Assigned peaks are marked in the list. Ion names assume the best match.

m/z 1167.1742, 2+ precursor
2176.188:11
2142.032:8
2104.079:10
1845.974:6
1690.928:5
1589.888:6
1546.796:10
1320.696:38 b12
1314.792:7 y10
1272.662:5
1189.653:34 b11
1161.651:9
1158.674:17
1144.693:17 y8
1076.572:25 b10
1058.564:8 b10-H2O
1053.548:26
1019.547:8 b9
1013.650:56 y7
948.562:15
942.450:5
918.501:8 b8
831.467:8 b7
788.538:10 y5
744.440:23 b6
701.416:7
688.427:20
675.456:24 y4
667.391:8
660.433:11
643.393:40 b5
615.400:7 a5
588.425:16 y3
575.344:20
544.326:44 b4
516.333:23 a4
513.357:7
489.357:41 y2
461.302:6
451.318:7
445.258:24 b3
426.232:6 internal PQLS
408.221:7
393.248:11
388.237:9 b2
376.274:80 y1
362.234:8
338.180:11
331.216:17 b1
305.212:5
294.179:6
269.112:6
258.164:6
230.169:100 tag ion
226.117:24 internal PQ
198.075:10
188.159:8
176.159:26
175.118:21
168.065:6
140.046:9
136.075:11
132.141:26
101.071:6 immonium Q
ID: (tmt)-TGGVVTSSTGIMPQLSVIK(tmt) [99%]
Modifications: a TMT 6/10/11-plex tag on the N-terminus and a TMT 6/10/11-plex tag on K19 | Elemental formula: C97[13C]8H183N23[15N]2O31S | Theoretical neutral mass: 2332.3442 Da | Explained intensity: 64% | Source protein: DNA replication licensing factor MCM2 (NEMVEDRAFT_v1g191344, A7SMI2) | Residues: 232-250 | Precursor neutral mass: 2332.334 Da | Order not fixed by the main ion series: P13-Q14

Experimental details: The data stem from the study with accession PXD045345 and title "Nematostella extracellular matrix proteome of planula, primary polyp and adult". Taxonomy: Nematostella vectensis. Conditions of this sample: material: decellularized mesoglea (extracellular matrix). Proteins were subjected to digestion with trypsin. Tandem mass spectra were obtained on Q Exactive.